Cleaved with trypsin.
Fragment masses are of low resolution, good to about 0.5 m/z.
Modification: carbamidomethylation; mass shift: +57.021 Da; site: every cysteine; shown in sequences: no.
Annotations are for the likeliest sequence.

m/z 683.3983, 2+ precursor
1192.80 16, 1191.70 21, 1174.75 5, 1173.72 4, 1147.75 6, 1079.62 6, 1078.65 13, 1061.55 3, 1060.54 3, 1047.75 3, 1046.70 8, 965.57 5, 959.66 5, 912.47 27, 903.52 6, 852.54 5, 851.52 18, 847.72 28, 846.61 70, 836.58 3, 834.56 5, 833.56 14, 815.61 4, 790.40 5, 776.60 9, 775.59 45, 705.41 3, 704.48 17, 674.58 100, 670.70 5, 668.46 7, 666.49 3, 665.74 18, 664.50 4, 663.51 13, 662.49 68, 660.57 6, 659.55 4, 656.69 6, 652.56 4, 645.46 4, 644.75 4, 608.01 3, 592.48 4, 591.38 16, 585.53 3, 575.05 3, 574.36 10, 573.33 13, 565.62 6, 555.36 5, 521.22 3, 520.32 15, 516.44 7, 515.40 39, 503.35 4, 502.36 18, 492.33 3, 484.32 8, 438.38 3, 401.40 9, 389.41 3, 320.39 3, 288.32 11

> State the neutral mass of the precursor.
Using (m/z − 1.00728) × 2, the mass is 1364.782 Da.

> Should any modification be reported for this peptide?
No, nothing to report.

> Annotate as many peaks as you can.
y2: 288.32
y3: 401.40
y4: 515.40
y5: 662.49
y6: 775.59
y7: 846.61
y8: 959.66
y9: 1046.70
y10: 1147.75
b5: 520.32
b6: 591.38
b7: 704.48
b8: 851.52
b9: 965.57
b10: 1078.65
b11: 1191.70
y5-NH3: 645.46
b5-H2O: 502.36
b6-H2O: 573.33
b8-H2O: 833.56
b10-NH3: 1061.55
b11-H2O: 1173.72
b11-NH3: 1174.75
a5: 492.33
precursor-H2O++: 674.58
y4 isotope: 516.44
b5 isotope: 521.22
b6 isotope: 592.48
y5 isotope: 663.51
b7 isotope: 705.41
y6 isotope: 776.60
b8-H2O isotope: 834.56
y7 isotope: 847.72
b8 isotope: 852.54
y9 isotope: 1047.75
b10 isotope: 1079.62
b11 isotope: 1192.80

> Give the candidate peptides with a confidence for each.
AFTSLALFNILR
ID confidence: very high, 99%

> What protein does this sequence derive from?
ABC-type glutathione-S-conjugate transporter (A0A8W8KS48), residues 602 to 613 (not unique: other genes encoding it, 1).